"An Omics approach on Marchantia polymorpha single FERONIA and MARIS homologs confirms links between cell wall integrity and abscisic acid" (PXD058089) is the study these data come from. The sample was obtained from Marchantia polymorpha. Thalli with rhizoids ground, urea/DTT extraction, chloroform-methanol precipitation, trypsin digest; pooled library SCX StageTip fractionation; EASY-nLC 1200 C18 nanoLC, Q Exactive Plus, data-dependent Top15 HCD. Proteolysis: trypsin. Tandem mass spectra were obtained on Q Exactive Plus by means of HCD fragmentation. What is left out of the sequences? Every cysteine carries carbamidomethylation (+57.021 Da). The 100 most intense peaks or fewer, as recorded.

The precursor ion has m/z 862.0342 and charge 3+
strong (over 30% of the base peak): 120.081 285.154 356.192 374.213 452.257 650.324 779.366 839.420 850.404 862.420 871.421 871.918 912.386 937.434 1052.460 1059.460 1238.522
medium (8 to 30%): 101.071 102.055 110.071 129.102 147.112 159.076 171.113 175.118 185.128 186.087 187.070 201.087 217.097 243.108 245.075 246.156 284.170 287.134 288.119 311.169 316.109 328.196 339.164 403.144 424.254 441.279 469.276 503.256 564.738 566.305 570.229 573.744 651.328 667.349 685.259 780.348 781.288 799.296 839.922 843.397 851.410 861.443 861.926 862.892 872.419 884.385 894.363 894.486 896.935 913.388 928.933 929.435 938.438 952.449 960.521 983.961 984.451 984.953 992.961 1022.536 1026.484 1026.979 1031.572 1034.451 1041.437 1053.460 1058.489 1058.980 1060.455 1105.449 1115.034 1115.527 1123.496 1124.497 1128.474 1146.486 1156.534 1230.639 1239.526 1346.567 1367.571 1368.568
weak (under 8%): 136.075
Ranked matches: {"EMTHADGGIFSAEDADSAEFEGAAR": "99%"}
Mass error: -0.5 ppm; Matched intensity: 52%; Cleavages seen: 18 of 24; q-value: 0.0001; Observed mass: 2583.081 Da; Order not shown by the fragments: E1-A5, G22-A23
Peak labels:
  102.06 a_1
  110.07 imm(H)
  120.08 imm(F)
  159.08 internal SA
  171.11 internal GI
  175.12 y_1
  187.07 internal AD
  201.09 internal AE
  245.08 internal ED
  246.16 y_2
  288.12 internal SAE
  374.21 y_4
  403.14 internal SAED
  503.26 y_5
  564.74 b_11-H2O 2+
  570.23 b_5
  573.74 b_11 2+
  650.32 y_6
  651.33 y_6 isotope
  685.26 b_6
  779.37 y_7
  781.29 b_8-H2O
  799.30 b_8
  850.40 y_8
  851.41 y_8 isotope
  884.39 y_17-H2O 2+
  912.39 b_9
  913.39 b_9 isotope
  937.43 y_9
  938.44 y_9 isotope
  1034.45 y_10-H2O
  1052.46 y_10
  1053.46 y_10 isotope
  1059.46 b_10
  1060.46 b_10 isotope
  1123.50 y_11
  1124.50 y_11 isotope
  1128.47 b_11-H2O
  1146.49 b_11
  1238.52 y_12
  1239.53 y_12 isotope
  1346.57 b_13
  1367.57 y_13
  1368.57 y_13 isotope